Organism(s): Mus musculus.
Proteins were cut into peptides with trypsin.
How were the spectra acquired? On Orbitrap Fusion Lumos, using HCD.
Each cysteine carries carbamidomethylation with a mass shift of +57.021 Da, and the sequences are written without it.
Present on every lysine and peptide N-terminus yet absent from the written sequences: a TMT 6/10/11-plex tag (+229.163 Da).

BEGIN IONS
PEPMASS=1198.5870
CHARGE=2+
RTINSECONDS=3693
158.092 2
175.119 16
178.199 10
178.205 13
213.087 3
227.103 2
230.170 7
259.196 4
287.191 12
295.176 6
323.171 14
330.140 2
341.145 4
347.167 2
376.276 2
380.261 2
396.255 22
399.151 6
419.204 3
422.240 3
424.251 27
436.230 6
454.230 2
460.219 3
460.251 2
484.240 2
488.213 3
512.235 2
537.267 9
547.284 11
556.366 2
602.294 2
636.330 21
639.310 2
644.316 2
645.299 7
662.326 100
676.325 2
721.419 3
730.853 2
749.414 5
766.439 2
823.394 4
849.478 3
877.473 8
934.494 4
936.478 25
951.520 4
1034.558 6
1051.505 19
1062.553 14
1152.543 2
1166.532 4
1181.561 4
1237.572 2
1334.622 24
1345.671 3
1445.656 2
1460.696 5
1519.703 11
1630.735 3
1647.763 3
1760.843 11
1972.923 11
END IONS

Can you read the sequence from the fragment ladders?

The precursor at m/z 1198.5870, charge 2+, has a neutral mass of 2395.159 Da.

Starting from water plus a proton (19.018), the y series reads from the C-terminus:
y1 175.119: +156.101 = R
y3 347.167: +172.048 = a gap that could be D + G
y4 460.251: +113.084 = L/I
y5 547.284: +87.033 = S
y6 676.325: +129.041 = E
y7 823.394: +147.069 = F
y8 936.478: +113.084 = L/I
y9 1051.505: +115.027 = D
y10 1166.532: +115.027 = D
y11 1237.572: +71.040 = A
y12 1334.622: +97.050 = P
y14 1519.703: +185.081 = a gap that could be A + N, or G + Q
y15 1647.763: +128.060 = Q
y16 1760.843: +113.080 = L/I
y18 1972.923: +212.080 = a gap that could be D + P
From: last y ion; to: whole peptide (MH+); difference: 423.24 = a gap that could be G + H, after taking off the terminal +229.16

Take a proton (1.007) as the start and read the b series from the N-terminus:
b1 287.191: +286.184 = G with the terminal +229.16
b2 424.251: +137.060 = H
b4 636.330: +212.079 = a gap that could be D + P
b5 749.414: +113.084 = L/I
b6 877.473: +128.059 = Q
b7 934.494: +57.021 = G
b8 1062.553: +128.059 = Q
b? 1345.671: +283.118 = a gap that could be P + W
b? 1460.696: +115.025 = D

Putting the steps together: GH[212.079 Da]LQGQPADDLFESL[172.048 Da]R. This is not a full sequence. Mass does not tell L from I, so L stands for either.

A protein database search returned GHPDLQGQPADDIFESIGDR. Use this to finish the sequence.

- PD: calculated 212.080, observed 212.079
- GD: calculated 172.048, observed 172.048
The whole peptide comes to 2395.161 Da, against 2395.159 measured.

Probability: 0.99
Peak labels:
mz,ion
175.119,y1
347.167,y3
460.251,y4
547.284,y5
676.325,y6
823.394,y7
936.478,y8
1051.505,y9
1166.532,y10
1237.572,y11
1334.622,y12
1519.703,y14
1647.763,y15
1760.843,y16
1972.923,y18
287.191,b1
424.251,b2
636.330,b4
749.414,b5
877.473,b6
934.494,b7
1062.553,b8
1345.671,b11
1460.696,b12
730.853,b12++
158.092,y1-NH3
330.140,y3-NH3
1445.656,y13-NH3
1630.735,y15-NH3
259.196,a1
396.255,a2
721.419,a5
849.478,a6
1034.558,a8
213.087,int(PD)
399.151,int(PADD)
454.230,int(PDLQ)
512.235,int(PADDI)
639.310,int(PDLQGQ)
230.170,cleaved tag